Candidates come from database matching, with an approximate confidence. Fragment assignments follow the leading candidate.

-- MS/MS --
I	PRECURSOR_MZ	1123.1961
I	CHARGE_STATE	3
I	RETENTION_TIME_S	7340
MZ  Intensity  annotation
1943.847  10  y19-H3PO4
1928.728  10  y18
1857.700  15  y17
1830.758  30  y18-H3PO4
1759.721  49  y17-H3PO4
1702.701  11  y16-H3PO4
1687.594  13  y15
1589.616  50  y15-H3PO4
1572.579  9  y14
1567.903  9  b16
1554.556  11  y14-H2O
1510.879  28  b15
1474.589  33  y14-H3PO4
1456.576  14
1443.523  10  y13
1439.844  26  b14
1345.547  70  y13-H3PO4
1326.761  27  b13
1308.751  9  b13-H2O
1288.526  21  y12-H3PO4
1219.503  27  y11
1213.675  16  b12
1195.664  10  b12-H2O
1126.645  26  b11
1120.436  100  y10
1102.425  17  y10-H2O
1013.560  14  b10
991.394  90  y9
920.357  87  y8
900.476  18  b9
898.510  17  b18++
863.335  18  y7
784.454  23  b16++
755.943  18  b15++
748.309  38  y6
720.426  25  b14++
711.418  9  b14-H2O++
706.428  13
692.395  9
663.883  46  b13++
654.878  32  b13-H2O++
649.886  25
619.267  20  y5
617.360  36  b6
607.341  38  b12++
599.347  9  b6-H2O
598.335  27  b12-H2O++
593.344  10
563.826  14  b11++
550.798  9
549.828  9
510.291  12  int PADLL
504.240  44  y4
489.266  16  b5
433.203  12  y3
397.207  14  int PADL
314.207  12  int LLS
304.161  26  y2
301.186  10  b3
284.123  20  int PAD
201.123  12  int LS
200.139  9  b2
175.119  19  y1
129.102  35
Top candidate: KATSTKPADLLSLLAGLDEGS(ph)VEAGDEDAEER (confidence 99%)
Mods: phosphorylation on S21; Elemental formula: C137H228N37O59P; Calculated monoisotopic mass: 3366.5716 Da; Precursor mass error: -1.5 ppm; Intensity explained: 92%

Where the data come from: The origin of the sample is Marchantia polymorpha. The sample was digested using trypsin. Setup: Orbitrap Exploris 480, HCD.